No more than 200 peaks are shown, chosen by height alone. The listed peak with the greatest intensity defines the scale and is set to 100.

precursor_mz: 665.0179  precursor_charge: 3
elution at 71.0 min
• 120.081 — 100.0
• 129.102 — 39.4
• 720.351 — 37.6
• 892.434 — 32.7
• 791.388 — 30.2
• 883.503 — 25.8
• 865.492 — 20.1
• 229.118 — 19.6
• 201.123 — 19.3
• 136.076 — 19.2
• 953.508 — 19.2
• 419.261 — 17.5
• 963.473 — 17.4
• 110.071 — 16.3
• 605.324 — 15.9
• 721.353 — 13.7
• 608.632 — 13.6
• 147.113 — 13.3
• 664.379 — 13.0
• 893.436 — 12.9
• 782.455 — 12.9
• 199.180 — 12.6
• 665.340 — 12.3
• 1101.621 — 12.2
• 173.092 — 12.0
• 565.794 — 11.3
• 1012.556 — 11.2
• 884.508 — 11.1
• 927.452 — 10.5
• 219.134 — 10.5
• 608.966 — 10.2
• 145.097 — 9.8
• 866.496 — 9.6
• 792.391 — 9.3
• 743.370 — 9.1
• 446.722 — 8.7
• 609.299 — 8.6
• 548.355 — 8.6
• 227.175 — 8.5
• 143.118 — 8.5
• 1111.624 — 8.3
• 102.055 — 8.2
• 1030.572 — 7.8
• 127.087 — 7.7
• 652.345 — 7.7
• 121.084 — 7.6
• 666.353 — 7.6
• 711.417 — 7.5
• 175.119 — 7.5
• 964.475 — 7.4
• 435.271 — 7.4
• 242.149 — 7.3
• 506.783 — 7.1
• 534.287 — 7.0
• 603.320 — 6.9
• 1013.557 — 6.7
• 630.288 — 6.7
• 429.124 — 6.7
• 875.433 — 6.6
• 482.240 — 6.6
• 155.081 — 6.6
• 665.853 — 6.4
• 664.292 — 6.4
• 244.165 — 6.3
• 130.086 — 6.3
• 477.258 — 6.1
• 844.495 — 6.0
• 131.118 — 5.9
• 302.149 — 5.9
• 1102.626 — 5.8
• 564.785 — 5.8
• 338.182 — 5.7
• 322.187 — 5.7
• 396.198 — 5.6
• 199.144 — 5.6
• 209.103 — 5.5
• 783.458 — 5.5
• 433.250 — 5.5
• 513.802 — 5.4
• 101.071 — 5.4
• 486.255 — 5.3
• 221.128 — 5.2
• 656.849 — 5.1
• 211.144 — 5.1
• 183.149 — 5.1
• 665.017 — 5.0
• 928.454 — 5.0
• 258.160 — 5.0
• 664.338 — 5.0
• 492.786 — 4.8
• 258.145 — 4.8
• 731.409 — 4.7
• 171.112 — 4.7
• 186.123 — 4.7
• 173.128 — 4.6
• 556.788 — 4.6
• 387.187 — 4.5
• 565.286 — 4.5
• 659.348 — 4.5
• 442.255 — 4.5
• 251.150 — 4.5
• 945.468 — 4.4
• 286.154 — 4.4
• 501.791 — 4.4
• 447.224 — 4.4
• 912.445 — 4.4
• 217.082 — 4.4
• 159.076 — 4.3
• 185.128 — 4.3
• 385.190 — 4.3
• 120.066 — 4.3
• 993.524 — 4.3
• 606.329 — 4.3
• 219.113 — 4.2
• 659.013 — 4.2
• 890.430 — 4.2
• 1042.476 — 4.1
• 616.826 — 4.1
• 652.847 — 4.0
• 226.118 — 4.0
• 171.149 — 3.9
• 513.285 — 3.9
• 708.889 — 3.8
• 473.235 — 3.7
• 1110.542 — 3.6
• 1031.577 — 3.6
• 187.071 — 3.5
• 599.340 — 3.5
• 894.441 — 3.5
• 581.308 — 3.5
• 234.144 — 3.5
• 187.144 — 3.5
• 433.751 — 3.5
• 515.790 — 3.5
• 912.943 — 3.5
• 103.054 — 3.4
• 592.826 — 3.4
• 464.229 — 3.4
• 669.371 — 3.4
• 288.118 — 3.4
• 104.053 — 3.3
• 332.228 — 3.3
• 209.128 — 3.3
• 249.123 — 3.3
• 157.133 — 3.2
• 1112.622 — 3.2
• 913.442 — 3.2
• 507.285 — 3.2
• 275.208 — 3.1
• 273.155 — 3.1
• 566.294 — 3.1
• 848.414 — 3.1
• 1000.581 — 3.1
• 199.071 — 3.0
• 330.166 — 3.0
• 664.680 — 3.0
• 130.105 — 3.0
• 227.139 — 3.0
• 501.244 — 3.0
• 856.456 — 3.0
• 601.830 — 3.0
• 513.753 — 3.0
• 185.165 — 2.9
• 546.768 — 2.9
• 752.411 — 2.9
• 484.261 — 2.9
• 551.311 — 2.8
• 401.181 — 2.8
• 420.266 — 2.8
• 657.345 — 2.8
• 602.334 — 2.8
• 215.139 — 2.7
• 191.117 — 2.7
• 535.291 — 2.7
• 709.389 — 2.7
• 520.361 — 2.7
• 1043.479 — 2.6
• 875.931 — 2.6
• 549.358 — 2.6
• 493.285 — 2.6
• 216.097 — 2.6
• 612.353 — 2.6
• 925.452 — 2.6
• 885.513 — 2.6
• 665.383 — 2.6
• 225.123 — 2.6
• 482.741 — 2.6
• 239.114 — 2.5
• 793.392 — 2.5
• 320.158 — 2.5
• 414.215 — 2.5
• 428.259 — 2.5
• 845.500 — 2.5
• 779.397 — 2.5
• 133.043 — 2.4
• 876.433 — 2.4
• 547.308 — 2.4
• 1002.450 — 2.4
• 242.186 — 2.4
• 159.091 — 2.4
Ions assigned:
y1	147.113
y2	275.208
y3	332.228
y4	419.261
y5	534.287
y6	605.324
y7	720.351
y8	791.388
y8^2	396.198
y9	892.434
y9^2	446.722
y10	963.473
y10^2	482.240
y11	1110.542
y16^2	848.414
b2	227.175
b4	435.271
b5	548.355
b6	711.417
b7	782.455
b8	883.503
b8^2	442.255
b9	1030.572
b9^2	515.790
b10^2	551.311
b11^2	601.830
y1-H2O	129.102
y1-NH3	130.086
y10-H2O	945.468
y10-H2O^2	473.235
y11-H2O^2	546.768
y17-NH3^2	875.433
b8-H2O	865.492
b8-H2O^2	433.250
b9-H2O	1012.556
b9-H2O^2	506.783
b11-H2O^2	592.826
a2	199.180
a5	520.361
prec-H2O^3	659.013
prec^3	665.017
int AT-CO	145.097
int AT-H2O	155.081
int LA-CO	157.133
int AD-CO	159.076
int AT	173.092
int LA	185.128
int GK	186.123
int AD	187.071
int FA-CO	191.117
int AH	209.103
int FA	219.113
int TF-CO	221.128
int TF	249.123
int HL	251.150
int SGK	273.155
int TAD	288.118
int ATF-H2O	302.149
int ATF	320.158
int LAH	322.187
int HLY	414.215
Imm-H	110.071
Imm-F	120.081
Imm-Y	136.076
Imm-F+i	121.084
y1-H2O+i	130.105
y4+i	420.266
b8-H2O^2+i	433.751
y9^2+i	447.224
y10^2+i	482.741
b9-H2O^2+i	507.285
y5+i	535.291
b5+i	549.358
b11^2+i	602.334
y6+i	606.329
prec-H2O^3+i	659.348
y7+i	721.353
b7+i	783.458
y8+i	792.391
y8+2i	793.392
b8-H2O+i	866.496
y17-NH3^2+i	875.931
y17-NH3^2+2i	876.433
b8+i	884.508
b8+2i	885.513
y9+i	893.436
y9+2i	894.441
y10+i	964.475
b9-H2O+i	1013.557
b9+i	1031.577
Sequence: LLAHLYATFATADADSGKK (confident, 99%)
Mods: none
Error: +0.1 ppm
Source protein: Myosin-3 (MYH3, P11055)
Location: 617-635
Observed mass: 1992.032 Da

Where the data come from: The sample is from Homo sapiens. Protease: trypsin. MS/MS fragmentation: HCD.